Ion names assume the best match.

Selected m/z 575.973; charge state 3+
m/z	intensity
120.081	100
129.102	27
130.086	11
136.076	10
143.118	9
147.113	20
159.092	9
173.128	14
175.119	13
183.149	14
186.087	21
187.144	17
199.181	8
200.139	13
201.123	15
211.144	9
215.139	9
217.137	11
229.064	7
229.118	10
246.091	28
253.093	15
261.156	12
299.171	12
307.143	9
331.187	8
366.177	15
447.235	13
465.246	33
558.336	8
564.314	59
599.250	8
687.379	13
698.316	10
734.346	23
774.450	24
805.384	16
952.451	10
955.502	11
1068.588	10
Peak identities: 147.113 is y1, 261.156 is y2, 447.235 is y3, 734.346 is y6, 805.384 is y7, 952.451 is y8, 253.093 is b2, 366.177 is b3, 465.246 is b4, 564.314 is b5, 331.187 is b6^2, 774.450 is b7, 129.102 is y1-H2O, 130.086 is y1-NH3, 183.149 is int(PL-CO), 201.123 is int(DL-CO), 211.144 is int(PL), 229.118 is int(DL), 120.081 is F immonium, 159.092 is W immonium
Best hit: HDLVVPLFAGTEWNK
Probability: 99%
Modifications: none | Elemental formula: C81H120N20O22 | Monoisotopic mass: 1724.8886 Da | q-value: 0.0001 | Precursor neutral mass: 1724.897 Da

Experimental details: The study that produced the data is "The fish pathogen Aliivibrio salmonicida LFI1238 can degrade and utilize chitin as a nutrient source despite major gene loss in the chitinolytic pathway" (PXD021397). Source organism: Aliivibrio salmonicida LFI1238. Recorded for this sample: strain: LFI1238; medium: minimal medium with 1% beta-chitin as sole carbon source; time: mid-exponential phase. The proteins had been digested by trypsin. Spectra were acquired by HCD fragmentation; the instrument was Q Exactive.